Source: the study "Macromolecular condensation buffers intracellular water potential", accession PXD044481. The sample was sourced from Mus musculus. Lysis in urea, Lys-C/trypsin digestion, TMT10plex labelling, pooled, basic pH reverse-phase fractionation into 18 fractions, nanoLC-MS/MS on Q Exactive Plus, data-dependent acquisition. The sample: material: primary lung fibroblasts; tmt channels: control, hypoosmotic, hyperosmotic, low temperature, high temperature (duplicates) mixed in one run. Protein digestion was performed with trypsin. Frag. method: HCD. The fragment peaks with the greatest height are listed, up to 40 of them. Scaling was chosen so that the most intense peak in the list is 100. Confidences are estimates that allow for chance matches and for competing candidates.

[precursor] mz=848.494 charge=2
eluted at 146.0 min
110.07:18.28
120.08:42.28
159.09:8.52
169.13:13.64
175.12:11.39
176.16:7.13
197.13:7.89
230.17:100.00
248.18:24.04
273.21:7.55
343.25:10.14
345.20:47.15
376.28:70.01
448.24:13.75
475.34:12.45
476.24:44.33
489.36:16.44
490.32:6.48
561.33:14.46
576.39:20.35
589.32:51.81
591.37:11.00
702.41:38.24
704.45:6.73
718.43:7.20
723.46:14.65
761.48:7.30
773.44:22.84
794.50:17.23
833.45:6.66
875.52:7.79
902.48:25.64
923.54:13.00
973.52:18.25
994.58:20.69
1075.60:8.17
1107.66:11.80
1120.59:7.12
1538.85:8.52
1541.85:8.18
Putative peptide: (+229.16)-DMLLAEAFSLK(+229.16)
Probability correct: 0.99
PTMs: a TMT 6/10/11-plex tag on the N-terminus and a TMT 6/10/11-plex tag on K11 | Formula: C72[13C]8H132N14[15N]2O21S | Bond coverage: 10 of 10 | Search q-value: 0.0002 | Neutral mass: 1694.973 Da | Residues whose order the peaks leave open: none
Explained peaks: 230.17 -> intact tag, 376.28 -> y1+, 589.32 -> b3+, 345.20 -> b1+, 476.24 -> b2+, 120.08 -> imm(F), 702.41 -> b4+, 902.48 -> b6+, 773.44 -> b5+, 994.58 -> y7+, 576.39 -> y3+, 973.52 -> b7+, 794.50 -> y5+, 489.36 -> y2+, 723.46 -> y4+, 561.33 -> a3+, 448.24 -> a2+, 923.54 -> y6+, 1107.66 -> y8+, 1120.59 -> b8+